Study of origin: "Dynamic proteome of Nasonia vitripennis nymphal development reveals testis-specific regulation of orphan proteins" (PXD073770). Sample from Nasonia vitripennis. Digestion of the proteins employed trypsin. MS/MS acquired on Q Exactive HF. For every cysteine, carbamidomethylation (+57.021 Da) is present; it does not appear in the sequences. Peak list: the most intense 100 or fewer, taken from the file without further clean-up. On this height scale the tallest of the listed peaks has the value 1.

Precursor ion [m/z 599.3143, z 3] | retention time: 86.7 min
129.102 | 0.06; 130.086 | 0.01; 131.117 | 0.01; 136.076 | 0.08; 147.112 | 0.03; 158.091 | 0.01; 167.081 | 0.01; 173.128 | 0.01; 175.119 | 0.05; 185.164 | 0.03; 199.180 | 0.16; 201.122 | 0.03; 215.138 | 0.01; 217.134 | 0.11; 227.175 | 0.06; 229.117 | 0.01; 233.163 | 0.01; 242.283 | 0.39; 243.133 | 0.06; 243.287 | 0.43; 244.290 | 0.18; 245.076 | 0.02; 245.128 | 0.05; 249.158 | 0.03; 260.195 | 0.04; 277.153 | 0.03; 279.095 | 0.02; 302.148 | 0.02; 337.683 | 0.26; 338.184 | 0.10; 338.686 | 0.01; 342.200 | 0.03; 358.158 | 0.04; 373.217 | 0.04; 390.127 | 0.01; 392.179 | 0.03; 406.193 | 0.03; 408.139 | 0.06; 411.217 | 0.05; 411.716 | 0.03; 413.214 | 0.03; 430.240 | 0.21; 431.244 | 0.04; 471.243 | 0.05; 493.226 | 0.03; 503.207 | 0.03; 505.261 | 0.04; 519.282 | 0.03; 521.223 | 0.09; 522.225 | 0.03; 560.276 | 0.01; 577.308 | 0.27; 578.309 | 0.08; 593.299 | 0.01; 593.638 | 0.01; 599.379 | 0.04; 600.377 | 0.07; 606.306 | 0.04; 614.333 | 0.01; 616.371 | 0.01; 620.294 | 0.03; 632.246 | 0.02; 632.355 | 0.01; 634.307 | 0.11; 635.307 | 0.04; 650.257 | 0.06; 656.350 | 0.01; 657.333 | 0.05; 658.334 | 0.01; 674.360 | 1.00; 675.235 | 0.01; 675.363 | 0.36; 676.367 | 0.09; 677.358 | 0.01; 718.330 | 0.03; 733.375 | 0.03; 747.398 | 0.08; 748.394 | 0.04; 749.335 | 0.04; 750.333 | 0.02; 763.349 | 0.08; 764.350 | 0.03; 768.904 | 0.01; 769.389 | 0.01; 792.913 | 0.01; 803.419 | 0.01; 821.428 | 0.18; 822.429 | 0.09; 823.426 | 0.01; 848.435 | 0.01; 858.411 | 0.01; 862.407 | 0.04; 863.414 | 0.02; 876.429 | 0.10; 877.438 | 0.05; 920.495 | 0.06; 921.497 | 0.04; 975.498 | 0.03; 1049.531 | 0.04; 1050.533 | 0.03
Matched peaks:
175.119  y1
373.217  y3
430.240  y4
577.308  y5
674.360  y6
337.683  y6^2
821.428  y7
411.217  y7^2
920.495  y8
1049.531  y9
227.175  b2
471.243  b4
634.307  b5
747.398  b6
876.429  b7
975.498  b8
158.091  y1-NH3
413.214  y4-NH3
560.276  y5-NH3
656.350  y6-H2O
657.333  y6-NH3
803.419  y7-H2O
199.180  a2
848.435  a7
593.638  precursor-NH3^3
201.122  int(EV-CO)
215.138  int(IE-CO)
217.134  int(FP-CO)
229.117  int(EV)
243.133  int(IE)
245.076  int(ED)
245.128  int(FP)
249.158  int(YL-CO)
277.153  int(YL)
279.095  int(DY)
302.148  int(PFG)
342.200  int(LEV)
358.158  int(IED)
390.127  int(EDY-H2O)
392.179  int(DYL)
406.193  int(YLE)
408.139  int(EDY)
505.261  int(YLEV)
521.223  int(IEDY)
136.076  imm(Y)
338.184  y6^2 isotope
338.686  y6^2 2nd isotope
411.716  y7^2 isotope
431.244  y4 isotope
522.225  int(IEDY) isotope
578.309  y5 isotope
635.307  b5 isotope
658.334  y6-NH3 isotope
675.363  y6 isotope
676.367  y6 2nd isotope
822.429  y7 isotope
823.426  y7 2nd isotope
877.438  b7 isotope
921.497  y8 isotope
1050.533  y9 isotope
Top hit: IIEDYLEVFPFGPTR (very strong)
Modifications: none; Mass error: +1.0 ppm; Explained intensity: 70%; Backbone bonds with an ion: 11 of 14; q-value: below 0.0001; From protein: Uncharacterized protein (100115743, A0A7M7LIW5); Location: 94-108; Organism: Nasonia vitripennis; Order taken from the database: E3-D4, P13-T14